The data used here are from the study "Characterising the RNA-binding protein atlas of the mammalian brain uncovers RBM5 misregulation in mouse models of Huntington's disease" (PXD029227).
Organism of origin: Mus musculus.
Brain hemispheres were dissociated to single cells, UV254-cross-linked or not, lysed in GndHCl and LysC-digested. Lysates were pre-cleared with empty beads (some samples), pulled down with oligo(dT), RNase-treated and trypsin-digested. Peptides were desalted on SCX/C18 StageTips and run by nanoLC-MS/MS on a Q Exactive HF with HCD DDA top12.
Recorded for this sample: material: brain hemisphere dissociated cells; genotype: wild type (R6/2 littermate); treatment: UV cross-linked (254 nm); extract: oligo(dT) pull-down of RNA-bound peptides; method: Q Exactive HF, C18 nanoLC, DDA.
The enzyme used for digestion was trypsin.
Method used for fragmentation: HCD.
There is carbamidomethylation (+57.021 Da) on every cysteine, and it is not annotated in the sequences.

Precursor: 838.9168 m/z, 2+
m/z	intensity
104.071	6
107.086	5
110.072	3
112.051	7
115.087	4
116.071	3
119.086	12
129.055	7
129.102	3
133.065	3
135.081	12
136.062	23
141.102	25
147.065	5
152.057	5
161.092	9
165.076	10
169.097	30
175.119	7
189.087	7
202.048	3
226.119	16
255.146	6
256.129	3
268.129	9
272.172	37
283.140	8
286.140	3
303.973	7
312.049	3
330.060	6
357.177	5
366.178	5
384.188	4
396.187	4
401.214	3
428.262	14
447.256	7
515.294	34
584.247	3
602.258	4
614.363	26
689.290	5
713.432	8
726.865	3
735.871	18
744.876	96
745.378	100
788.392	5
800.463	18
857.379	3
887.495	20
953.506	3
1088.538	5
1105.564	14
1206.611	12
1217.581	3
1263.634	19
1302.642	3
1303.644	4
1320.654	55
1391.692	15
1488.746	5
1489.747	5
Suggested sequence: TSPAGGTW[Dioxidation]SSVVSGVPR - 90%
Modified residues: dioxidation on W8 | Elemental formula: C71H113N21O26 | Calculated mass: 1675.8166 Da | Precursor mass error: +1.5 ppm | Matched intensity: 80% | Cleavages seen: 15 of 16 | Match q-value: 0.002
What each peak is: 175.12 [y1], 272.17 [y2], 428.26 [y4], 515.29 [y5], 614.36 [y6], 713.43 [y7], 800.46 [y8], 887.50 [y9], 1105.56 [y10], 1206.61 [y11], 1263.63 [y12], 1320.65 [y13], 1391.69 [y14], 1488.75 [y15], 744.88 [y15²⁺], 788.39 [y16²⁺], 189.09 [b2], 286.14 [b3], 357.18 [b4], 255.15 [y2-NH3], 1088.54 [y10-NH3], 1302.64 [y13-H2O], 735.87 [y15-H2O²⁺], 268.13 [b3-H2O], 396.19 [b5-H2O], 161.09 [a2], 141.10 [int. PA-CO], 169.10 [int. PA], 226.12 [int. PAG], 256.13 [int. SPA], 283.14 [int. PAGG], 384.19 [int. PAGGT], 602.26 [int. PAGGTW[Dioxidation]], 745.38 [y15²⁺ 13C], 1303.64 [y13-H2O 13C], 1489.75 [y15 13C]